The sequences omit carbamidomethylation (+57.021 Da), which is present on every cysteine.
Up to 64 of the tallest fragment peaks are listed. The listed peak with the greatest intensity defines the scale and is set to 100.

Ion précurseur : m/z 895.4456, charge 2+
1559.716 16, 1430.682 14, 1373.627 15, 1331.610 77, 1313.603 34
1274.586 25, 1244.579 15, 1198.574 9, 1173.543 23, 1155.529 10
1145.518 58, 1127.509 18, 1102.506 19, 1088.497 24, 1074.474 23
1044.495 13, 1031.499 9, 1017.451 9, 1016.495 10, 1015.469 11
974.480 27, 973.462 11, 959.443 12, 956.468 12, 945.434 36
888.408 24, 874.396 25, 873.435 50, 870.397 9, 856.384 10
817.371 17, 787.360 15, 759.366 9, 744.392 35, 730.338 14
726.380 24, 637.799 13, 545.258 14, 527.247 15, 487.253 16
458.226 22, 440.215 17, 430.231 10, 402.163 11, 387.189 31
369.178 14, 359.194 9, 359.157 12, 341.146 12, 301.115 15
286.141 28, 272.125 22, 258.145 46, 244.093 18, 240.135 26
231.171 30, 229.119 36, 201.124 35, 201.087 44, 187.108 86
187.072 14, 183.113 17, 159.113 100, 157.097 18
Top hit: SVAEASKAETGGGEGVEVL
Reliability: secure, 99%
Alternatives: none in contention
Calculated mass: 1788.8741 Da; Mass error: +1.4 ppm; Intensity explained: 67%; Bonds covered: 13 of 18; Taxon: Caenorhabditis elegans; Measured neutral mass: 1788.877 Da
Fragment matches:
- a2+, 159.113
- b2+, 187.108
- b15+, 1331.610
- b9+, 873.435
- b3+, 258.145
- internal AE, 201.087
- internal VE, 229.119
- b8+, 744.392
- internal VE-CO, 201.124
- b15-H2O+, 1313.603
- b4+, 387.189
- y2+, 231.171
- internal EGV, 286.141
- b10+, 974.480
- b3-H2O+, 240.135
- b14+, 1274.586
- b8-H2O+, 726.380
- b5+, 458.226
- internal AEA, 272.125
- internal GGE, 244.093
- internal GV, 157.097
- b5-H2O+, 440.215
- b17+, 1559.716
- b6-H2O+, 527.247
- internal GGGE, 301.115
- b4-H2O+, 369.178
- b6+, 545.258
- internal GE, 187.072
- b16+, 1430.682
- b14++, 637.799
- internal AEAS, 359.157
- b10-H2O+, 956.468
- a5+, 430.231
- b11+, 1031.499
- a4+, 359.194

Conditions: Species sampled: Caenorhabditis elegans. Sample details: strain: syp-4::ha(ie29); gfp::cosa-1(meIs8); genotype: HA-tagged SYP-4, GFP-tagged COSA-1; material: meiotic nuclei from germline; time: young adult (48 hours after L1); medium: peptone-enriched nematode growth medium with E. coli OP50; treatment: bait: anti-HA antibody (SYP-4::HA); extract: anti-HA immunoprecipitation, in-gel digestion. Enzyme used for proteolysis: chymotrypsin.